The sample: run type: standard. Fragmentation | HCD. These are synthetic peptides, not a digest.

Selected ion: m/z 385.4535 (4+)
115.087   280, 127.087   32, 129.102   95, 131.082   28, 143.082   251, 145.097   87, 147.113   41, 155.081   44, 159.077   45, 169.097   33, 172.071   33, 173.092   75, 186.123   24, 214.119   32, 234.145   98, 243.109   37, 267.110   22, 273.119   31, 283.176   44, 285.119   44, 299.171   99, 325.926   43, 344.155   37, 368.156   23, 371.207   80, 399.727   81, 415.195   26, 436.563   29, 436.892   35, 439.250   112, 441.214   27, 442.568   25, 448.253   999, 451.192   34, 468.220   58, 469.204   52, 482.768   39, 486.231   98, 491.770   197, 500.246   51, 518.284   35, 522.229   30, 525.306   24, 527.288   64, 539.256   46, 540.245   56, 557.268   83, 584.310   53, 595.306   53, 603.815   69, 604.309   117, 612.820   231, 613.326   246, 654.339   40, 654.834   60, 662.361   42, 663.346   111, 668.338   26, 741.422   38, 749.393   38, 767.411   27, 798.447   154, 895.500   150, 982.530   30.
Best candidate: AAATGNASPGKLEHSK
How sure: very strong
PTMs: none | Chemical formula: C64H107N21O23 | Calculated mass: 1537.7849 Da | Explained intensity: 91% | Backbone bonds with an ion: 14 of 15 | Precursor neutral mass: 1537.785 Da | Residues the ladder does not order: none
Fragment matches:
y(1) 147.11
y(2) 234.15
y(3) 371.21
y(4) 500.25
y(5) 613.33
y(6) 741.42
y(7) 798.45
y(7)(2+) 399.73
y(8) 895.50
y(8)(2+) 448.25
y(8)(3+) 299.17
y(9) 982.53
y(9)(2+) 491.77
y(10)(2+) 527.29
y(11)(2+) 584.31
y(12)(2+) 612.82
y(13)(2+) 663.35
y(13)(3+) 442.57
b(2) 143.08
b(3) 214.12
b(6) 486.23
b(7) 557.27
y(1)-H2O 129.10
y(8)-H2O(2+) 439.25
y(9)-H2O(2+) 482.77
y(10)-H2O(2+) 518.28
y(12)-H2O(2+) 603.82
y(12)-NH3(2+) 604.31
y(13)-H2O(2+) 654.34
y(13)-NH3(2+) 654.83
b(6)-H2O 468.22
b(6)-NH3 469.20
b(7)-H2O 539.26
b(7)-NH3 540.25
a(2) 115.09
a(3) 186.12
internal-PG-CO 127.09
internal-TG-CO 131.08
internal-AT-CO 145.10
internal-PG 155.08
internal-TG 159.08
internal-GN 172.07
internal-AT 173.09
internal-GNA 243.11
internal-EH 267.11
internal-TGN 273.12
internal-PGK 283.18
internal-ATGN 344.16
internal-PGKLE 525.31
internal-PGKLEH 662.36